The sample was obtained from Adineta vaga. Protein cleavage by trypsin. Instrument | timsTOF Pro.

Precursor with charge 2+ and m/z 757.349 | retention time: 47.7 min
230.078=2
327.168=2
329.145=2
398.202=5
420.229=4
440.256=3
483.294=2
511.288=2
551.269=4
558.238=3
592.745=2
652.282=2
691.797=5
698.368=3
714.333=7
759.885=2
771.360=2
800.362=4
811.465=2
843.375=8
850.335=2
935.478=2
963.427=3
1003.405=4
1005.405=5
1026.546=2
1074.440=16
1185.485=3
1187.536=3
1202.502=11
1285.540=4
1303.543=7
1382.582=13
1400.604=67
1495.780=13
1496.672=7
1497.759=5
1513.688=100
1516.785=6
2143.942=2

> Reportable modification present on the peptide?
Modified: yes (carbamidomethylation on C6 and carbamidomethylation on C10).

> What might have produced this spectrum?
IPTQAC(+57.02)EYMC(+57.02)LK, 98%

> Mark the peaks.
internal PTQ (327.168), internal PTQA (398.202), y3 (420.229), b4 (440.256), a5 (483.294), b5 (511.288), y4 (551.269), internal PTQAC(+57.02) (558.238), y9-H2O++ (592.745), y10++ (652.282), y11-H2O++ (691.797), y5 (714.333), b7 (800.362), y6 (843.375), b8 (963.427), y7 (1003.405), y8 (1074.440), y9-NH3 (1185.485), y9 (1202.502), y10-H2O (1285.540), y10 (1303.543), y11-H2O (1382.582), y11 (1400.604), p (1513.688)

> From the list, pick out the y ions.
y3, y4, y5, y6, y7, y8, y9, y10 and y11.

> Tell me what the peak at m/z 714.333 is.
That peak, m/z 714.333, is y5: the last 5 residues (YMCLK), charge 1+.